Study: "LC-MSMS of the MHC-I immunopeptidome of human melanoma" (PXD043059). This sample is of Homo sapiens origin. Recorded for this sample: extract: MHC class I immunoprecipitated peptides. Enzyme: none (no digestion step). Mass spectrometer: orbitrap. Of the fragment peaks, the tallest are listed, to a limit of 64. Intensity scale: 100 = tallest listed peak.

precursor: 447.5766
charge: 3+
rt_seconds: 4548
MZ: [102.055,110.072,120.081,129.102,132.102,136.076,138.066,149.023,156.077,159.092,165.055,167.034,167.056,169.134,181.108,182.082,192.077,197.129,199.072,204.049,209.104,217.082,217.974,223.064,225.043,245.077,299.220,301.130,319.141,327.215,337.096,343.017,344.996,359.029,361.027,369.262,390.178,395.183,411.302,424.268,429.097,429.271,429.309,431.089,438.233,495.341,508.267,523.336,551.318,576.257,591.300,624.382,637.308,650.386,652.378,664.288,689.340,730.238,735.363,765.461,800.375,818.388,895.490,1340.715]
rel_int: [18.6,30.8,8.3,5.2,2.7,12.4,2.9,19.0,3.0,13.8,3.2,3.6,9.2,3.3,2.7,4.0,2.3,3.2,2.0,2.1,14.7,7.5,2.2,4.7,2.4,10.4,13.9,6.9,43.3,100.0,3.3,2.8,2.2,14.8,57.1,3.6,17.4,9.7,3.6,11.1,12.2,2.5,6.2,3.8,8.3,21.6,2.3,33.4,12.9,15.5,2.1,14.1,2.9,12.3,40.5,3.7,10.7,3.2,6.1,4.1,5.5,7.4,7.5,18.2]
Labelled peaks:
* 102.06 = immonium E
* 110.07 = immonium H
* 136.08 = immonium Y
* 159.09 = immonium W
* 169.13 = int(PV-CO)
* 181.11 = int(AH-CO)
* 182.08 = y1
* 197.13 = int(PV)
* 209.10 = int(AH)
* 299.22 = a3
* 301.13 = y2-H2O
* 319.14 = y2
* 327.22 = b3
* 390.18 = y3
* 395.18 = int(WAH)
* 424.27 = b4
* 495.34 = a5
* 508.27 = int(LWAH)
* 523.34 = b5
* 576.26 = y4
* 624.38 = a6
* 652.38 = b6
* 689.34 = y5
* 765.46 = b7
* 800.38 = y6-H2O
* 818.39 = y6
* 1340.72 = precursor
Proposed sequence: RGIPVELWAHY (99%)
Modifications: none
Elemental formula: C64H93N17O15
Share of listed intensity explained: 65%
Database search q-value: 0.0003
Neutral mass: 1339.708 Da
Order not shown by the fragments: R1-I3